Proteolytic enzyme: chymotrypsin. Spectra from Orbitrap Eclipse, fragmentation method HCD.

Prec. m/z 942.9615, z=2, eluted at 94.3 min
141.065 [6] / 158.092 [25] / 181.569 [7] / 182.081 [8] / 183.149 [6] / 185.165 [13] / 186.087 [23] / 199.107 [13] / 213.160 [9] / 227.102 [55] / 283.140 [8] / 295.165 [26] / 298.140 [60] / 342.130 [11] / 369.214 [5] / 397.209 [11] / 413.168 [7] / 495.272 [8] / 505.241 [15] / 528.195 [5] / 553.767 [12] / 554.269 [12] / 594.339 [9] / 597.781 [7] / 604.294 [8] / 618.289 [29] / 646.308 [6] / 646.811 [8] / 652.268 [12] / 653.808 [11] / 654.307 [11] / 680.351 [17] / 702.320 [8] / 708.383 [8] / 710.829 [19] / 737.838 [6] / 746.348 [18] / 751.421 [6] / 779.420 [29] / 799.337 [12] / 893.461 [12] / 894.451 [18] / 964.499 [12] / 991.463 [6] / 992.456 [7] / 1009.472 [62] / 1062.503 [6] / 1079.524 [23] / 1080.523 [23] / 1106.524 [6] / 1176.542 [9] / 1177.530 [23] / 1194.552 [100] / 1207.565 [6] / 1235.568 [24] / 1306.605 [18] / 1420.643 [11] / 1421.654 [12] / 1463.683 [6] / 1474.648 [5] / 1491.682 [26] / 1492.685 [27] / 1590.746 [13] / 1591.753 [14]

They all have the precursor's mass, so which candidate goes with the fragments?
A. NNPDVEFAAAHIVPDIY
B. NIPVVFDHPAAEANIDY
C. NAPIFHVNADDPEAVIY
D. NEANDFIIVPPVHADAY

C, that is, NAPIFHVNADDPEAVIY.

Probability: 0.99
What each peak is:
1194.552,b(11)
298.140,int. PEA
227.102,int. PE
779.420,b(7)
1492.685,b(14) M+1
295.165,y(2)
1491.682,b(14)
158.092,a(2)
186.087,b(2)
1080.523,b(10) M+1
1177.530,b(11)-17
1079.524,b(10)
710.829,b(13)(2+)
746.348,b(14)(2+)
680.351,b(6)
1591.753,b(15) M+1
185.165,int. VI-28
199.107,int. PE-28
1590.746,b(15)
1421.654,b(13) M+1
893.461,b(8)
964.499,b(9)
1420.643,b(13)
342.130,int. DPE
397.209,int. PEAV
594.339,int. PIFHV
213.160,int. VI
1176.542,b(11)-18
702.320,b(13)-17(2+)
182.081,y(1)
646.811,b(12)(2+) M+1
708.383,int. PIFHVN
495.272,int. PIFH
283.140,b(3)
413.168,int. DPEA
597.781,b(11)(2+)
992.456,y(9)
737.838,b(14)-17(2+)
646.308,b(12)(2+)
1062.503,b(10)-17
751.421,a(7)
1463.683,a(14)
1474.648,b(14)-17